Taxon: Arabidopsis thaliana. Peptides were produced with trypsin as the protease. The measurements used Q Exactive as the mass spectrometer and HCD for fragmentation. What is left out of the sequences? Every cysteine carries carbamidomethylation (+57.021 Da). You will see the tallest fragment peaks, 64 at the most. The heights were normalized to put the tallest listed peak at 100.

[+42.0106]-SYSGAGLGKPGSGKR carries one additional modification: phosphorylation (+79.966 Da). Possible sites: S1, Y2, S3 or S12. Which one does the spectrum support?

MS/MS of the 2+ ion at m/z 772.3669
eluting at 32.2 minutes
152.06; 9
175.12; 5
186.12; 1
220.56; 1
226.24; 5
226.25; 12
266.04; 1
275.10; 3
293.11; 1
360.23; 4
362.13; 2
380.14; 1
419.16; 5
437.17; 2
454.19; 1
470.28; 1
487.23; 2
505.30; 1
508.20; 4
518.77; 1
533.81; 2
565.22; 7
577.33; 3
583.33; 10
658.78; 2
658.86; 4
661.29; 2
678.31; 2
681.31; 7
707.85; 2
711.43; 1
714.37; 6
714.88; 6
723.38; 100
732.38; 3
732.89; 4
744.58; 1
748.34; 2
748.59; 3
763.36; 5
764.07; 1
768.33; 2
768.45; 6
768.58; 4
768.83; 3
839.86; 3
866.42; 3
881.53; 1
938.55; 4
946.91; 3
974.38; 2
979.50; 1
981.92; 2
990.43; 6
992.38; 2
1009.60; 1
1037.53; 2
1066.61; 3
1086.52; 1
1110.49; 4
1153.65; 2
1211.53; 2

The modification sits at S12, so the peptide is [+42.0106]-SYSGAGLGKPGS[+79.9663]GKR. The fragment evidence, b5 at 508.20, b6 at 565.22 and y6 at 681.31, agrees with S12 but not with S3. b5 at 508.20, b6 at 565.22 and y6 at 681.31 can be explained by S12 but not by Y2. There is a fit between b5 at 508.20, b6 at 565.22 and y6 at 681.31 and S12, and none between b5 at 508.20, b6 at 565.22 and y6 at 681.31 and S1.

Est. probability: 0.99
Peak assignments: 175.12 y1 | 360.23 y3 | 681.31 y6 | 866.42 y8 | 979.50 y9 | 518.77 y10++ | 707.85 y14++ | 293.11 b2 | 380.14 b3 | 437.17 b4 | 508.20 b5 | 565.22 b6 | 678.31 b7 | 583.33 y6-H3PO4 | 711.43 y7-H3PO4 | 768.45 y8-H3PO4 | 881.53 y9-H3PO4 | 938.55 y10-H3PO4 | 505.30 y11-H3PO4++ | 1066.61 y12-H3PO4 | 533.81 y12-H3PO4++ | 1153.65 y13-H3PO4 | 577.33 y13-H3PO4++ | 658.86 y14-H3PO4++ | 275.10 b2-H2O | 362.13 b3-H2O | 419.16 b4-H2O | 1086.52 b12-H3PO4 | 723.38 p-H3PO4++ | 763.36 p-H2O++ | 186.12 internal-GK